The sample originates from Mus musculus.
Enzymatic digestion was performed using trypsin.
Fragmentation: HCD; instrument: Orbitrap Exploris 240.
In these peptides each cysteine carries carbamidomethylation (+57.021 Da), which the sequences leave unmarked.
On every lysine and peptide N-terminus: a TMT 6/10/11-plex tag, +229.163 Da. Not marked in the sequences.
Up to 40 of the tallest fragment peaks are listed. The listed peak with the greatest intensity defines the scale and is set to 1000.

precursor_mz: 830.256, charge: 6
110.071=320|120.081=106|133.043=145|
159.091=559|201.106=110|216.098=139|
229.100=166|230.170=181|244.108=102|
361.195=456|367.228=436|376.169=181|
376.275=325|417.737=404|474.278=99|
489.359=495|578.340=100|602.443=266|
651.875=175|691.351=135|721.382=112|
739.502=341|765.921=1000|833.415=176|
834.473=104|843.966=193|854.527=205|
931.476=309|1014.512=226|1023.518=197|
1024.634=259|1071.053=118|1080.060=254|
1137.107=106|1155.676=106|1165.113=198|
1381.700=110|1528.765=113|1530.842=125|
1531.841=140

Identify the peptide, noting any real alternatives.
1. HPQELLTSMDFHPVPSIIGVNTDECGWGVPMFMGLDHIIK, 99%

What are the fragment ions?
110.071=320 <Imm-H>|120.081=106 <Imm-F>|133.043=145 <Imm-C(cam)>|
159.091=559 <Imm-W>|201.106=110 <PM-CO internal>|216.098=139 <NT internal>|
229.100=166 <PM internal>|230.170=181 <whole tag>|244.108=102 <GW internal>|
361.195=456 <b4²⁺>|367.228=436 <b1>|376.169=181 <PMF internal>|
376.275=325 <y1>|417.737=404 <b5²⁺>|474.278=99 <b6²⁺>|
489.359=495 <y2>|578.340=100 <y8²⁺>|602.443=266 <y3>|
651.875=175 <y9²⁺>|691.351=135 <b10²⁺>|721.382=112 <b4>|
739.502=341 <y4>|765.921=1000 <y11²⁺>|833.415=176 <b12²⁺>|
834.473=104 <b5>|843.966=193 <y13²⁺>|854.527=205 <y5>|
931.476=309 <b14²⁺>|1014.512=226 <b16-H2O²⁺>|1023.518=197 <b16²⁺>|
1024.634=259 <y7>|1071.053=118 <b17-H2O²⁺>|1080.060=254 <b17²⁺>|
1137.107=106 <unknown>|1155.676=106 <y8>|1165.113=198 <b19²⁺>|
1381.700=110 <b10>|1528.765=113 <b11>|1530.842=125 <y11>|
1531.841=140 <y11 M+1>

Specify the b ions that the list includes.
b1, b4, b5, b6, b10, b11, b12, b14, b16, b17 and b19.

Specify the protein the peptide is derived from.
Pyrethroid hydrolase Ces2a (Ces2a, Q8QZR3), residues 321 to 360.